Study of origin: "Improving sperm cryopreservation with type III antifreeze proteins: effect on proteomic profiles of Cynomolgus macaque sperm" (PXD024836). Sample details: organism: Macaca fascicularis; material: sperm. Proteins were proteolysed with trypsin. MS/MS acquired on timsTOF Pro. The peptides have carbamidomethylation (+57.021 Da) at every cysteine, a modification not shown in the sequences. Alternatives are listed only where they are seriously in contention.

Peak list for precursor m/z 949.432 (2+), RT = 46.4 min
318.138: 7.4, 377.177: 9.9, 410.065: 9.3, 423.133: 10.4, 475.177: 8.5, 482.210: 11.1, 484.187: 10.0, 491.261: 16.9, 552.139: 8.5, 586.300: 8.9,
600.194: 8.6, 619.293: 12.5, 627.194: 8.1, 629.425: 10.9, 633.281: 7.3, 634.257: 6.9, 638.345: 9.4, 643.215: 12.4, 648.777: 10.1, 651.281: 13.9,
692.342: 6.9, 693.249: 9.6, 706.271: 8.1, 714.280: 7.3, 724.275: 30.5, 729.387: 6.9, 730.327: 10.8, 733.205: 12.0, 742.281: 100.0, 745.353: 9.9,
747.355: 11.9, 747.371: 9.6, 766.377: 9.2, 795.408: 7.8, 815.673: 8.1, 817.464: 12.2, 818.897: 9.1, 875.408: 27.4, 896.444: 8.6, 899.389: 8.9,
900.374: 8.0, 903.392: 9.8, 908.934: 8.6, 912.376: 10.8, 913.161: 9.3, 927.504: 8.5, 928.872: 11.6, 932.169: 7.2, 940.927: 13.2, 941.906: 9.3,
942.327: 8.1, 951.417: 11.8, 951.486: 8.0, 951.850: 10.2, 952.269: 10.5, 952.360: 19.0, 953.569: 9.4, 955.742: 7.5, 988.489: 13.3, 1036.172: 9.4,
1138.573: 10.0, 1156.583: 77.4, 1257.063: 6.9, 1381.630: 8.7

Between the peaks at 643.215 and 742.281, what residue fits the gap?
With a residue mass of 99.068, valine (V) matches the gap of 99.066.

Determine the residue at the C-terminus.
Arginine, i.e. R.

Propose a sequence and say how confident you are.
TCFSM(ox)VPALQQELDSR (prob. 0.99)

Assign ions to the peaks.
b6 at 742.281; y10 at 1156.583; b6-H2O at 724.275; y7 at 875.408; y8 at 988.489; precursor-NH3++ at 940.927; y5 at 619.293; b5 at 643.215; y6-NH3 at 730.327; y10-H2O at 1138.573; y3 at 377.177; y13++ at 745.353; y6 at 747.371; y14++ at 818.897

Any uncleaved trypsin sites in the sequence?
The peptide contains none.